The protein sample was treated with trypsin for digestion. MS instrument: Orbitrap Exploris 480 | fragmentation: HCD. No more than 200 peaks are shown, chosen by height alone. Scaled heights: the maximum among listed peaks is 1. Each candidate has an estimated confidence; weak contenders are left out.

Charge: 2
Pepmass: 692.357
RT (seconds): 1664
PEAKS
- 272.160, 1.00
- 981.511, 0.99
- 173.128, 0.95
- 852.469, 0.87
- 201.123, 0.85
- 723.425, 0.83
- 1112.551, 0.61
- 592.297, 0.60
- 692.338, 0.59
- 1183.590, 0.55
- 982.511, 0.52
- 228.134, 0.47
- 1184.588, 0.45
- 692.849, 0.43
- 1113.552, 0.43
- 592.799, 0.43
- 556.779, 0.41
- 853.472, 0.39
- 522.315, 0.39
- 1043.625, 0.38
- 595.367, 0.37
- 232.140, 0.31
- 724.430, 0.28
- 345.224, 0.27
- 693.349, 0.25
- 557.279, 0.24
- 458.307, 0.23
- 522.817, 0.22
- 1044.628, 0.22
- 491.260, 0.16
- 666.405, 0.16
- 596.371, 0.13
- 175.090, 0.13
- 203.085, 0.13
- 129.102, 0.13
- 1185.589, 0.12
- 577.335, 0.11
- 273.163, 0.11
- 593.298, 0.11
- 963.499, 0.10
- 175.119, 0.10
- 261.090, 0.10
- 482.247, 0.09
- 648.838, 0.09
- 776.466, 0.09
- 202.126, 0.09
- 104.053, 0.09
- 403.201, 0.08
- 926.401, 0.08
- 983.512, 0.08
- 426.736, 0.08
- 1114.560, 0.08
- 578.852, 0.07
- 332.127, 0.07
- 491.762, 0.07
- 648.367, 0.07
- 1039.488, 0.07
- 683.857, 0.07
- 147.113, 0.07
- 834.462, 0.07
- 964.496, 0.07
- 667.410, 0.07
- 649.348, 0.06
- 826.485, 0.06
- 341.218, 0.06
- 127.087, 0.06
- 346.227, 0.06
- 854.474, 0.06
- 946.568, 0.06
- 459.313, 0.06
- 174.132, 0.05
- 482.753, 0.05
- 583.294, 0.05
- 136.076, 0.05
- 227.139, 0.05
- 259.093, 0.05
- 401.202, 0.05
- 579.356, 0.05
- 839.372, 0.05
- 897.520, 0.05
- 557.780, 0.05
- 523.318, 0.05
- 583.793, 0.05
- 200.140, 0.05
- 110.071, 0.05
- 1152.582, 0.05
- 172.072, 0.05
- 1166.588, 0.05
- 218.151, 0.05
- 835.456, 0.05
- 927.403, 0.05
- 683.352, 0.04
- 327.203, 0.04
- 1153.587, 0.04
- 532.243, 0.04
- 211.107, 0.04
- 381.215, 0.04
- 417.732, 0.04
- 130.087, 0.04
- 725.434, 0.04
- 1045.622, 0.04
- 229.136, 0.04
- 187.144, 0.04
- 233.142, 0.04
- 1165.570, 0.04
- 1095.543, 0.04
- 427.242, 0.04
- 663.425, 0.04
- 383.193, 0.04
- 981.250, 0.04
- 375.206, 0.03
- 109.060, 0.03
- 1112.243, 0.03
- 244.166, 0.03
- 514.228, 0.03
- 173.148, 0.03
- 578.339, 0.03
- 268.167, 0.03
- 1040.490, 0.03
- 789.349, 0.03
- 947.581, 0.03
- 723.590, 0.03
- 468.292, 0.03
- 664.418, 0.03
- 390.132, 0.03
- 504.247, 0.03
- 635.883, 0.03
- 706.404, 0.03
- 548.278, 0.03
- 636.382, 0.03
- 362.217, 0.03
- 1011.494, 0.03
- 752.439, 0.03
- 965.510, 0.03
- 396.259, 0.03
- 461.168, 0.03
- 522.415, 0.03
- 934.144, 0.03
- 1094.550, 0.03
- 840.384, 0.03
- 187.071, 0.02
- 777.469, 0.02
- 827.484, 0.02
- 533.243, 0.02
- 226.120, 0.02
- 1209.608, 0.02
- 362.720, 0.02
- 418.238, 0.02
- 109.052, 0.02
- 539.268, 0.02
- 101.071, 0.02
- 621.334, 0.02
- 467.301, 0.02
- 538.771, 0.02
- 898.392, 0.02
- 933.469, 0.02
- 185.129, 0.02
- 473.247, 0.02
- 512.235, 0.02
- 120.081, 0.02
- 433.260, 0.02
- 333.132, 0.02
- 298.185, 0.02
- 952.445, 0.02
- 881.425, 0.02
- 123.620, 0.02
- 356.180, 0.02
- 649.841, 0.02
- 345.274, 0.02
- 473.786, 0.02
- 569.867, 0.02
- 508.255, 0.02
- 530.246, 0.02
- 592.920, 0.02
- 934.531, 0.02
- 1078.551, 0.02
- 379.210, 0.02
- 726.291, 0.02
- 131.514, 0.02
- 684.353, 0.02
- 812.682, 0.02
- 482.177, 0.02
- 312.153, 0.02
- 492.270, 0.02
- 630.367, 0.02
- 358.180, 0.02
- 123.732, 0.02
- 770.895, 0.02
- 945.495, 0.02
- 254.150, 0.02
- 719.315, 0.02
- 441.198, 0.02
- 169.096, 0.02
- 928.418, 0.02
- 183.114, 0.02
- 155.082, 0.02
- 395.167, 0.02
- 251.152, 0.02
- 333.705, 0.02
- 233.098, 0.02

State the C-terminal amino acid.
Arginine, symbol R.

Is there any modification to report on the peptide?
Nope.

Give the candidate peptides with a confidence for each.
SLAMEEGAHLLGR (firm)

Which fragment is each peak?
104.05: M immonium
110.07: H immonium
173.13: a2
174.13: a2 13C
175.09: internal-AM-28
175.12: y1
183.11: b2-18
185.13: internal-LA
187.07: internal-EG
201.12: b2
202.13: b2 13C
203.09: internal-AM
232.14: y2
233.14: y2 13C
244.17: a3
251.15: internal-HL
254.15: b3-18
259.09: internal-EE
261.09: internal-ME
272.16: b3
273.16: b3 13C
332.13: internal-AME
333.13: internal-AME 13C
333.71: y6(2+)
345.22: y3
346.23: y3 13C
362.22: y7(2+)
362.72: y7(2+) 13C
375.21: a4
379.21: internal-GAHL
390.13: internal-MEE
395.17: internal-EGAH
403.20: b4
417.73: y8-18(2+)
418.24: y8-18(2+) 13C
426.74: y8(2+)
427.24: y8(2+) 13C
458.31: y4
459.31: y4 13C
461.17: internal-AMEE
491.26: y9(2+)
491.76: y9(2+) 13C
504.25: a5
514.23: b5-18
532.24: b5
533.24: b5 13C
556.78: y10(2+)
557.28: y10(2+) 13C
557.78: y10(2+) 13C2
583.29: y11-18(2+)
583.79: y11-18(2+) 13C
592.30: y11(2+)
592.80: y11(2+) 13C
593.30: y11(2+) 13C2
595.37: y5
596.37: y5 13C
648.84: y12(2+)
666.41: y6
667.41: y6 13C
683.35: p-18(2+)
683.86: p-18(2+) 13C
684.35: p-18(2+) 13C2
706.40: y7-17
723.43: y7
724.43: y7 13C
725.43: y7 13C2
789.35: b8
834.46: y8-18
852.47: y8
853.47: y8 13C
854.47: y8 13C2
926.40: b9
927.40: b9 13C
963.50: y9-18
964.50: y9-18 13C
981.51: y9
982.51: y9 13C
983.51: y9 13C2
1011.49: a10
1039.49: b10
1040.49: b10 13C
1094.55: y10-18
1112.55: y10
1113.55: y10 13C
1114.56: y10 13C2
1165.57: y11-18
1183.59: y11
1184.59: y11 13C
1185.59: y11 13C2
Likely co-fragmented peptide: LNLPGIKAPVYAK (2+, m/z 692.42): y1 147.11, y2 218.15, b2 228.13, b3 341.22, y3 381.22, y5 577.34, y6 648.37, y7 776.47, y9 946.57, y10 1043.63